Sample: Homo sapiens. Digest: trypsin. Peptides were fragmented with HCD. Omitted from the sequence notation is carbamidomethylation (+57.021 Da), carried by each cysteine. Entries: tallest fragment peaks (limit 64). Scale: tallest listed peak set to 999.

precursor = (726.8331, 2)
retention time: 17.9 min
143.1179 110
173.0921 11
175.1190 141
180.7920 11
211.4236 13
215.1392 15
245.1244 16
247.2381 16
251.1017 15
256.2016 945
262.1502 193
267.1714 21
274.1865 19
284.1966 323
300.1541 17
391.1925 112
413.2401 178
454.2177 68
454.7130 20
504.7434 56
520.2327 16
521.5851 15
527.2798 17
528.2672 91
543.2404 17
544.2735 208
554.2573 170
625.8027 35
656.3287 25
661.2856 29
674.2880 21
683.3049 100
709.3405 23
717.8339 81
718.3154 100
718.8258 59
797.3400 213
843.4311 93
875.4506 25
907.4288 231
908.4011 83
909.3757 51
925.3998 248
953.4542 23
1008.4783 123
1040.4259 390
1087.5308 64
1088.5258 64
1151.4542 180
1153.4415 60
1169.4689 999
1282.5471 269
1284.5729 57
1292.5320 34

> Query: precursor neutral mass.
1451.652 Da; that is (m/z − 1.00728) times 2.

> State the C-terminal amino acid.
R = arginine.

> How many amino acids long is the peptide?
Number of residues: 11.

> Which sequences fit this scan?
{"[Acetyl]-KLEDQNEYESR": 0.98}

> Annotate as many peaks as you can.
1169.4689: y9
256.2016: a2
1040.4259: y8
284.1966: b2
1282.5471: y10
925.3998: y7
797.3400: y6
262.1502: y2
1151.4542: y9-H2O
413.2401: b3
554.2573: y4
175.1190: y1
391.1925: y3
143.1179: a1
683.3049: y5
718.3154: parent-NH3²⁺
528.2672: b4
717.8339: parent-H2O²⁺
656.3287: b5
267.1714: b2-NH3
245.1244: y2-NH3

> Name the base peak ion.
m/z 1169.4689 represents y9, namely the last 9 residues (EDQNEYESR), charge 1+.